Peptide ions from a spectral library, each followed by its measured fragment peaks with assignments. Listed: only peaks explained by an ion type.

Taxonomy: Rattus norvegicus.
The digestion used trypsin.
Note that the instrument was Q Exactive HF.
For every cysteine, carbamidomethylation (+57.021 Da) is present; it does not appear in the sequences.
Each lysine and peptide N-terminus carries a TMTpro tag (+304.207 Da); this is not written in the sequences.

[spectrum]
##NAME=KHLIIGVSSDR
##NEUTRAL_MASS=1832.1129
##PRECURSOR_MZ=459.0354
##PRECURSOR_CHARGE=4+
(110.071, 10) = Imm-H; (158.092, 2) = y1-NH3; (175.119, 10) = y1; (273.119, 2) = y2-NH3; (305.214, 2) = tag ion
(360.151, 1) = y3-NH3; (377.177, 2) = y3; (447.183, 2) = y4-NH3; (464.210, 10) = y4; (563.278, 3) = y5
(602.289, 1) = y6-H2O; (603.271, 1) = y6-NH3; (620.299, 30) = y6; (709.521, 3) = a1; (733.383, 23) = y7
(737.516, 21) = b1; (846.467, 4) = y8; (846.580, 30) = a2; (874.575, 100) = b2; (959.664, 14) = a3
(987.659, 32) = b3; (1072.748, 5) = a4; (1100.743, 6) = b4
Chance of being right: 0.99

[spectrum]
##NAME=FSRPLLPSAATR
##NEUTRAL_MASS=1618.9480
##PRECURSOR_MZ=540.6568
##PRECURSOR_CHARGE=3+
(112.087, 13) = Imm-R-NH3; (120.081, 18) = Imm-F; (158.092, 12) = y1-NH3; (175.119, 44) = y1; (259.140, 9) = y2-NH3
(305.214, 25) = tag ion; (348.211, 9) = b3^2; (505.272, 7) = y5; (585.299, 9) = y6-NH3; (602.325, 64) = y6
(678.389, 22) = b3-NH3; (698.385, 7) = y7-NH3; (715.409, 20) = y7; (828.496, 14) = y8; (888.526, 9) = b5-NH3
(925.546, 100) = y9; (1151.651, 16) = y11-NH3
Chance of being right: 0.99

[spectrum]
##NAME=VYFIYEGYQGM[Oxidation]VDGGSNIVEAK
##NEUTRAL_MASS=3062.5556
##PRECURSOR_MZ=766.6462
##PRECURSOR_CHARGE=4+
(120.081, 48) = Imm-F; (136.076, 74) = Imm-Y; (305.214, 28) = tag ion; (404.283, 31) = b1; (451.320, 100) = y1
(522.357, 72) = y2; (567.345, 31) = b2; (633.389, 8) = y3-H2O; (651.400, 44) = y3; (686.420, 8) = a3
(714.414, 69) = b3; (750.468, 27) = y4; (827.498, 83) = b4; (1119.605, 16) = b6; (1176.628, 17) = b7
(1524.768, 14) = b10
Chance of being right: 0.99

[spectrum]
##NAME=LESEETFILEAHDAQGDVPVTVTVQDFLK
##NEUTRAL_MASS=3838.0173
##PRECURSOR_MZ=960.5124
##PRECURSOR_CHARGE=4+
(110.071, 2) = Imm-H; (120.081, 5) = Imm-F; (169.133, 6) = internal VP-CO; (173.128, 5) = internal VT-CO; (197.128, 5) = internal VP
(201.123, 4) = internal VT; (244.093, 3) = internal QD; (280.165, 12) = internal PVT-H2O; (284.160, 4) = internal TVT-H2O; (298.176, 7) = internal PVT
(302.171, 2) = internal TVT; (305.214, 2) = tag ion; (418.298, 2) = b1; (451.320, 28) = y1; (547.341, 2) = b2
(564.404, 19) = y2; (711.472, 14) = y3; (763.415, 2) = b4; (826.499, 16) = y4; (892.458, 3) = b5
(936.546, 3) = y5-H2O; (937.532, 5) = y5-NH3; (954.558, 16) = y5; (975.495, 4) = b6-H2O; (993.506, 5) = b6
(1053.626, 5) = y6; (1122.563, 4) = b7-H2O; (1140.574, 7) = b7; (1154.674, 5) = y7; (1253.656, 10) = b8
(1366.743, 5) = b9; (1495.786, 6) = b10; (1566.822, 4) = b11; (1703.879, 4) = b12; (1818.907, 15) = b13
(1889.945, 14) = b14; (1990.010, 3) = a15; (2018.003, 18) = b15; (2075.026, 6) = b16; (2172.035, 8) = b17-H2O
(2190.052, 97) = b17; (2261.125, 14) = a18; (2271.103, 7) = b18-H2O; (2289.119, 100) = b18; (2386.171, 4) = b19
(2457.246, 2) = a20; (2485.241, 12) = b20; (2568.278, 8) = b21-H2O; (2586.287, 3) = b21; (2667.343, 2) = b22-H2O
(2768.394, 4) = b23-H2O; (2786.408, 2) = b23
Chance of being right: 0.99